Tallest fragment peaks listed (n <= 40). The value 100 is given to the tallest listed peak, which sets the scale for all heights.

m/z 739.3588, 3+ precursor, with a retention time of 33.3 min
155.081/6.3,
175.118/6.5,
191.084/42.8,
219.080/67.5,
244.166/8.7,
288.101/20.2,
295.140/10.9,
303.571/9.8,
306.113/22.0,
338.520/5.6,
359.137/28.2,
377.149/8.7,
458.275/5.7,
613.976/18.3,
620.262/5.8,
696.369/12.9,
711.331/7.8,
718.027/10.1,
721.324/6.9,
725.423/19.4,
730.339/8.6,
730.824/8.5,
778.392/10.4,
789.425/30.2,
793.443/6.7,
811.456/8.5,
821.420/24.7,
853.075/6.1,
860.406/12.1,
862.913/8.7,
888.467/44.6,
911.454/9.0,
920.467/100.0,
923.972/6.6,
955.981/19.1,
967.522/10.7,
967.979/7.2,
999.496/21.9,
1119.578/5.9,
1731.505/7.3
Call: M[Oxidation]ASAPTSYGNTTTKPM[Oxidation]GLLSR
Confidence: high
Runners-up: n/a
PTMs: oxidation on M1 and oxidation on M16 | Elemental formula: C92H154N26O33S2 | Theoretical neutral mass: 2215.0613 Da | Share of listed intensity explained: 71% | Protein match: Sec1 family domain-containing protein 1 (SCFD1, A0AAA9RXC4) | Location: 501-521 | Measured neutral mass: 2215.055 Da | Residues whose order the peaks leave open: M1-A2, P5-T6, S7-Y8, G9-K14, P15-S20
Explained peaks: 920.467 y17^2+, 219.080 b2, 888.467 y17-CH4SO^2+, 191.084 a2, 789.425 y7, 359.137 b4-H2O, 821.420 y15^2+, 306.113 b3, 999.496 y19^2+, 288.101 b3-H2O, 955.981 y18^2+, 696.369 y13^2+, 718.027 prec-CH4SO^3+, 911.454 y17-H2O^2+, 377.149 b4, 175.118 y1, 155.081 b2-CH4SO, 620.262 int(PTSYGN)

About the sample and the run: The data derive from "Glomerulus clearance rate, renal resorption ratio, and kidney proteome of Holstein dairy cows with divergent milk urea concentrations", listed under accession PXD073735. Organism of origin: Bos taurus. The sample: strain: German Holstein; material: kidney cortex and medulla; medium: total mixed ration, 15% crude protein. Cleaved with trypsin. Source instrument: Q Exactive HF.